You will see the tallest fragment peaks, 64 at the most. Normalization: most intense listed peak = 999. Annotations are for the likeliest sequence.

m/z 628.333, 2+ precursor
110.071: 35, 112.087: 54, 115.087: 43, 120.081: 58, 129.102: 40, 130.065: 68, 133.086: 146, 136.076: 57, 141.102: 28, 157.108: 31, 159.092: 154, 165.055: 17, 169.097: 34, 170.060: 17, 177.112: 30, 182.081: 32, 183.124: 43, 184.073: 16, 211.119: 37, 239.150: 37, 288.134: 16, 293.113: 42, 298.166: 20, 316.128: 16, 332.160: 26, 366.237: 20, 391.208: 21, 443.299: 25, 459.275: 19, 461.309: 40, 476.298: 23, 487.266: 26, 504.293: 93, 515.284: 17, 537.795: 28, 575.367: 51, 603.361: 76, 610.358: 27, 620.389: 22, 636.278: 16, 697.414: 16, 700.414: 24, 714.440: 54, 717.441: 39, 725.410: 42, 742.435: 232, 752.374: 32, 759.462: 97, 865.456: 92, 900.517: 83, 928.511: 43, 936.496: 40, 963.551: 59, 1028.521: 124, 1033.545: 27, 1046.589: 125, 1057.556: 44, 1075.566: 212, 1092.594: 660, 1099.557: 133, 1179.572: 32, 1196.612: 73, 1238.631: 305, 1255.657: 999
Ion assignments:
* 182.081 = y1
* 752.374 = y5
* 865.456 = y6
* 1028.521 = y7
* 1099.557 = y8
* 391.208 = b3
* 504.293 = b4
* 603.361 = b5
* 759.462 = b6
* 537.795 = b8 2+
* 293.113 = y2-H2O
* 636.278 = y4-NH3
* 211.119 = b2-NH3
* 487.266 = b4-NH3
* 742.435 = b6-NH3
* 928.511 = b7-NH3
* 1057.556 = b8-NH3
* 476.298 = a4
* 575.367 = a5
* 1255.657 = precursor
* 112.087 = imm R-NH3
* 136.076 = imm Y
* 159.092 = imm W
Ranked matches:
#1 RAYLVRWEY (confidence 0.99)
Theoretical neutral mass: 1254.6509 Da
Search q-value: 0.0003
Protein match: Nucleoporin NUP188 (NUP188, Q5SRE5)
Residues: 526-534
Protein's organism: Homo sapiens
Measured neutral mass: 1254.651 Da
Residues whose order the peaks leave open: W7-E8

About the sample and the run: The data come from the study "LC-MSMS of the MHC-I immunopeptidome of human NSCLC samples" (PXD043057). Taxon: Homo sapiens. Proteogenomic study of the MHC class I immunopeptidome of primary non-small cell lung cancer tumors, using sample-specific RNA-seq databases to identify MHC I-associated peptides and classify them as mutated or unmutated tumor antigens. All runs are tumor samples from individual patients, some injected twice, with no treatment or control groups. Conditions of this sample: material: lung tumor tissue; clinical group: non-small cell lung carcinoma; extract: MHC class I immunoprecipitation (W6/32), eluted peptides. Protease: none. Spectra from orbitrap.